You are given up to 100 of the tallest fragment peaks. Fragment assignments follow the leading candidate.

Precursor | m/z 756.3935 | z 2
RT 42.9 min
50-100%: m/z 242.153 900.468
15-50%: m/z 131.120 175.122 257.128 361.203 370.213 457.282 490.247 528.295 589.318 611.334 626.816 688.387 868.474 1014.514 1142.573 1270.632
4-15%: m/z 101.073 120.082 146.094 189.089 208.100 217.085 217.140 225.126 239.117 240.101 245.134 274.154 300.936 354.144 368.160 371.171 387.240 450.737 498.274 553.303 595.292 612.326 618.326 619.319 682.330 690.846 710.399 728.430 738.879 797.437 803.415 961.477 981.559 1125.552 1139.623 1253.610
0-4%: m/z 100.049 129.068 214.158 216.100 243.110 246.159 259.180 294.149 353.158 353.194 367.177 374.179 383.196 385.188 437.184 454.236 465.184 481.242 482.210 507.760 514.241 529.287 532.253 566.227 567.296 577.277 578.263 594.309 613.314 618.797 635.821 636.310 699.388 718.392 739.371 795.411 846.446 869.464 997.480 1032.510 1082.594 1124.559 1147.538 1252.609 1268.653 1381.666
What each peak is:
175.122,y1
361.203,y2
490.247,y3
589.318,y4
688.387,y5
803.415,y6
900.468,y7
450.737,y7^2
1014.514,y8
507.760,y8^2
1142.573,y9
1270.632,y10
635.821,y10^2
242.153,b2
370.213,b3
498.274,b4
997.480,y8-17
1124.559,y9-18
1125.552,y9-17
1253.610,y10-17
626.816,y10-18^2
1381.666,y11-17
690.846,y11-18^2
225.126,b2-17
481.242,b4-17
594.309,b5-18
595.292,b5-17
214.158,a2
243.110,internal QN
257.128,internal QQ
371.171,internal QQN
385.188,internal QQQ
101.073,immonium Q
Call: LQQQNPDVVEWR (99%)
Monoisotopic mass: 1510.7528 Da; Mass error: +13.0 ppm; Explained intensity: 57%; Backbone bonds with an ion: 10 of 11; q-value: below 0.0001; Residues whose order the peaks leave open: L1-Q2
Probably mixed in: MLEGTIASVPPQGGR [z=2] - b2 245.134, b3 374.179, b5 532.253, y6 611.334, y7 710.399, y8 797.437, y9 868.474, y10 981.559

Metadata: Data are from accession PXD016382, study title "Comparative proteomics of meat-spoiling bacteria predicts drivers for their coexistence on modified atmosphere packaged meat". Conditions of this sample: material: bacterial cells; medium: meat simulation medium; time: exponential growth phase. The sample was digested using trypsin. Spectra were recorded on Q Exactive HF-X using HCD fragmentation.